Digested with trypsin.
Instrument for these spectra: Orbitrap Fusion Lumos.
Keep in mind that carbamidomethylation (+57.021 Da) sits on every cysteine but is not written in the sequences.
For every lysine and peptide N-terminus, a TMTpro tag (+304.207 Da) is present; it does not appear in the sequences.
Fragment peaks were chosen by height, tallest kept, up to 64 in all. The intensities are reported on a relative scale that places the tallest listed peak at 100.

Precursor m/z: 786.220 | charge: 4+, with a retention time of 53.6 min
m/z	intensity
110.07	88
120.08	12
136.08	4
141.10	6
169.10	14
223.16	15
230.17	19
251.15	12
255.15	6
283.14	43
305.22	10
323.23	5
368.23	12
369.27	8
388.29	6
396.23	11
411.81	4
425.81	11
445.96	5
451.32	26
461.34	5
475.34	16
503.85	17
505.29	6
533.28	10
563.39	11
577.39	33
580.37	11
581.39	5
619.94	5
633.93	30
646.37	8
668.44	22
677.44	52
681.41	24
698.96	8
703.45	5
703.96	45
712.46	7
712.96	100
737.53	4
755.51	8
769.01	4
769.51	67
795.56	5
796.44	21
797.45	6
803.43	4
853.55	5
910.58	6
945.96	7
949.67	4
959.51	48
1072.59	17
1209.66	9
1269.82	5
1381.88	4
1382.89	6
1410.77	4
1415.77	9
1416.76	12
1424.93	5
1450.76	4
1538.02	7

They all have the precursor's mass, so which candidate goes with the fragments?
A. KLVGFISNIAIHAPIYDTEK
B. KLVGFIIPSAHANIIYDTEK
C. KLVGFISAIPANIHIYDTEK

(C)
Matched b and y fragment ions: 15 for A, 14 for B and 22 for C.

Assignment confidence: firm, 99%
Fragment matches: immonium H 110.07 | immonium F 120.08 | immonium Y 136.08 | int. PA-28 141.10 | int. PA 169.10 | int. IH-28 223.16 | int. IH 251.15 | int. PAN 283.14 | tag ion 305.22 | b1^2 369.27 | int. IPAN 396.23 | b2^2 425.81 | y1 451.32 | b3^2 475.34 | b4^2 503.85 | b5^2 577.39 | y2 580.37 | b6^2 633.93 | int. PANIHI 646.37 | b7-18^2 668.44 | b7^2 677.44 | y3 681.41 | b8-18^2 703.96 | b8^2 712.96 | b1 737.53 | b9^2 769.51 | y4 796.44 | b11^2 853.55 | b12^2 910.58 | b3 949.67 | y5 959.51 | y6 1072.59 | y7 1209.66 | b8 1424.93 | b9 1538.02